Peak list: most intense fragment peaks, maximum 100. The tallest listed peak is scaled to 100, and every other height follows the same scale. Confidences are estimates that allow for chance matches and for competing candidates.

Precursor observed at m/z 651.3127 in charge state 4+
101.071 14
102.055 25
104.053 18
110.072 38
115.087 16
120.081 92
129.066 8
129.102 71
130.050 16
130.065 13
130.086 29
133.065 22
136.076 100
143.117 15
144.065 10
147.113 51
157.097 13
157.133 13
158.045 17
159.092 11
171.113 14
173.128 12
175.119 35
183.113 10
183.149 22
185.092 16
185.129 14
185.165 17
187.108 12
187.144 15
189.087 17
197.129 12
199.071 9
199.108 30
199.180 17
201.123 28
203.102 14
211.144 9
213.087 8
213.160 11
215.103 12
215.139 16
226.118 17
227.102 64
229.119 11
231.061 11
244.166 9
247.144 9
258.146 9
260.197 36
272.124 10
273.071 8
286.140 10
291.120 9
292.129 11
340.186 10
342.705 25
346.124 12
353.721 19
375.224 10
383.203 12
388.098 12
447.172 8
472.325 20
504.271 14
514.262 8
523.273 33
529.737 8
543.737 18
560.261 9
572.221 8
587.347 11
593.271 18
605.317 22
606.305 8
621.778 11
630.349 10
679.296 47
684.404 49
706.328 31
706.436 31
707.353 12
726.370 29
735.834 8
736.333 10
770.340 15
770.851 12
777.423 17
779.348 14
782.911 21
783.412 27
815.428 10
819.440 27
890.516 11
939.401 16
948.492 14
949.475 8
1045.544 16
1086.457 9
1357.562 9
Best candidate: DTSN[+0.9840]HFHVFVGDLSPEITTEDIK
Chance of being right: 0.99
Modified residues: deamidation on N4; Chemical formula: C115H172N28O41; Precursor error: -0.7 ppm; Matched intensity: 39%
Marked peaks: imm(F) (120.08) | y1-H2O (129.10) | y1 (147.11) | b12++ (679.30) | imm(H) (110.07) | y2 (260.20) | y9++ (523.27) | y1-NH3 (130.09) | y7 (819.44) | imm(E) (102.06) | y5 (605.32) | b9++ (543.74) | b10++ (593.27) | a2 (189.09) | y9 (1045.54) | b8 (939.40) | b14-H2O++ (770.34) | y4 (504.27) | y8 (948.49) | b14++ (779.35) | b14-NH3++ (770.85) | int. TED (346.12) | b11++ (621.78) | int. GDL (286.14) | b13++ isotope (736.33) | y3 (375.22) | int. VGD (272.12) | int. PEI (340.19) | b2-H2O (199.07) | b9 (1086.46) | b12 (1357.56) | y9-H2O++ (514.26) | b13++ (735.83) | int. TTED (447.17)

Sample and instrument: Sampled organism(s): Homo sapiens. Sample details: strain: primary erythroid progenitor (CFU-E) cells; material: whole cell lysate; clinical group: healthy donor; treatment: unstimulated, growth factor deprived; method: label-free LC-MS/MS, Q Exactive. The digest was prepared with trypsin. The data were collected using HCD fragmentation.